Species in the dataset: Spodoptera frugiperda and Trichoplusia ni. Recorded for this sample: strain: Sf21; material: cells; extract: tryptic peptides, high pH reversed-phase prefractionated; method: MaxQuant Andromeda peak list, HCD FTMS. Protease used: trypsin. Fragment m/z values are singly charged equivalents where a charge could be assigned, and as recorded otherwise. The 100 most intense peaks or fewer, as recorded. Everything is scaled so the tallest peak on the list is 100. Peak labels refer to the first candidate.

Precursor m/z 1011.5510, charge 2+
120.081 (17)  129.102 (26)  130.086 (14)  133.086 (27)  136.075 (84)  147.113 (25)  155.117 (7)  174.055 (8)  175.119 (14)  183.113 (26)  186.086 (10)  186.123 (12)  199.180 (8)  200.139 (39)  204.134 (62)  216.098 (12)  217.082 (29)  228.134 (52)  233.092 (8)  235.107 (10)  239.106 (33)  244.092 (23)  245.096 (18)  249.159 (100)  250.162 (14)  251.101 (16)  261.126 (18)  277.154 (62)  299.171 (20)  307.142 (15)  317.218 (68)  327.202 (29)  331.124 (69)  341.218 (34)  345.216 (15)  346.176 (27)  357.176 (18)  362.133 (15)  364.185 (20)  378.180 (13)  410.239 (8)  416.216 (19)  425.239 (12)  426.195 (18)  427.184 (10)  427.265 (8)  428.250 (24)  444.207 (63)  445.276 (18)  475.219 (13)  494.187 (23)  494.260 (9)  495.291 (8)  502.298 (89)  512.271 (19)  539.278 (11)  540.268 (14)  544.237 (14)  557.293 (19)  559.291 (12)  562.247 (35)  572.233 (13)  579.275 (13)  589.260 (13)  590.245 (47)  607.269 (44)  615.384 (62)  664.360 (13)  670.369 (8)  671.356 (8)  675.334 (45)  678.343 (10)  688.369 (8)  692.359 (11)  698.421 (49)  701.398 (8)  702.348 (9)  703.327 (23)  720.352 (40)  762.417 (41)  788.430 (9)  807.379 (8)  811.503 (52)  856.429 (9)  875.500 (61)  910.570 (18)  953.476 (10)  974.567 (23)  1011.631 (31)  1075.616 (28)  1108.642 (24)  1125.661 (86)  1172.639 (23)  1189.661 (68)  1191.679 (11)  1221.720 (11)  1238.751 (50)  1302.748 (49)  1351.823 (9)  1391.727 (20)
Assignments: a2 249.159, y5 502.298, y11-CH4SO 1125.661, Imm-Y 136.075, int SEN 331.124, y3 317.218, y11 1189.661, int SENL 444.207, b2 277.154, y6 615.384, y2 204.134, y8 875.500, int NL 228.134, y8-CH4SO 811.503, y12-CH4SO 1238.751, y7-CH4SO 698.421, y12 1302.748, b5-NH3 590.245, b5 607.269, y7 762.417, b6 720.352, int NL-CO 200.139, int NLI 341.218, int SE 217.082, y10 1075.616, b3-H2O 346.176, y1-H2O 129.102, y1 147.113, y4-NH3 428.250, int YSEN 494.187, y9 974.567, int EN 244.092, b6-NH3 703.327, y11-NH3 1172.639, b3 364.185, int LGQ 299.171, int ENL 357.176, y9-CH4SO 910.570, y4 445.276, int LM(ox) 261.126, int YS 251.101, y1-NH3 130.086, a2 isotope 250.162, a5 579.275, b4-H2O 475.219, b5-H2O 589.260, y2-H2O 186.123, int NT 216.098, a6 692.359, int GQ 186.086, y13-CH4SO 1351.823, b6-H2O 702.348, int YS-H2O 233.092, y4-H2O 427.265
Plausible peptides:
- IYSENLINTVLM(ox)LGQLGK (0.99)
Mods: oxidation on M12
Molecular formula: C90H152N22O28S
Monoisotopic mass: 2021.0867 Da
Precursor error: +0.4 ppm
Intensity explained: 73%
Bonds covered: 15 of 17
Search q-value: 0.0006